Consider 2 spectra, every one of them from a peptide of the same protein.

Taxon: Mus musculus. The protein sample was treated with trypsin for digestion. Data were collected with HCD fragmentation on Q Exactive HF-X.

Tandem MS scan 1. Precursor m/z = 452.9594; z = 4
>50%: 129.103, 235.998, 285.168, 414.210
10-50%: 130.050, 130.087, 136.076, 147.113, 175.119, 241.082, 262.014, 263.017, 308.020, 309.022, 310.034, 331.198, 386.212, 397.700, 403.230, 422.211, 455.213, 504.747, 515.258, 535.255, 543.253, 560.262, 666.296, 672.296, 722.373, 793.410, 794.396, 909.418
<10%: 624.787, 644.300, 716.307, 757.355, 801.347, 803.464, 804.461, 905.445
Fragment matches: y1 +K (147.113) | y4 +MEQ (535.255) | y5 +M (666.296) | y6 +K (794.396) | y6(2+) (397.700) | y7 +D (909.418) | y7(2+) (455.213) | y8(2+) +V (504.747) | b2 +RQ (285.168) | b3 +E (414.210) | b4 +E (543.253) | b5 +E (672.296) | y1-H2O (129.103) | y1-NH3 (130.087) | y9-H2O(2+) (560.262) | y10-H2O(2+) (624.787) | a3 (386.212) | a4 (515.258) | a5 (644.300)
Sequence: RQEEEEVDKMMEQK (very high)

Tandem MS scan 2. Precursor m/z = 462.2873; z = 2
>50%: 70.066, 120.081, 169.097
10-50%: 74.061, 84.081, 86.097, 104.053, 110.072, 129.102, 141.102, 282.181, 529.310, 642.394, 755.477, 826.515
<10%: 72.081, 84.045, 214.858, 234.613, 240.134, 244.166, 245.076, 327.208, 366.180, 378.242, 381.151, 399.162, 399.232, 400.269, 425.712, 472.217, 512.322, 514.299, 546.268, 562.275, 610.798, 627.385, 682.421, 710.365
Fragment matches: y2 +PK (244.166) | y3 +R (400.269) | y4 +E (529.310) | y5 +L (642.394) | y6 +L (755.477) | y6(2+) (378.242) | y7 +A (826.515) | b2 +PA (169.097) | b3 +L (282.181) | y1-H2O (129.102) | a2 (141.102) | int LER (399.232) | int LLER (512.322) | immonium P (70.066) | immonium E-H2O (84.045) | immonium K-NH3 (84.081) | immonium L/I (86.097)
Sequence: PALLERPK (very high)

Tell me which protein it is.
G protein pathway suppressor 2 (Gps2, Q921N8).

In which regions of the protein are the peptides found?
PALLERPK (2-9), RQEEEEVDKMMEQK (30-43).

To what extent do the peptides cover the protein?
7%, that is 22 of 327 residues.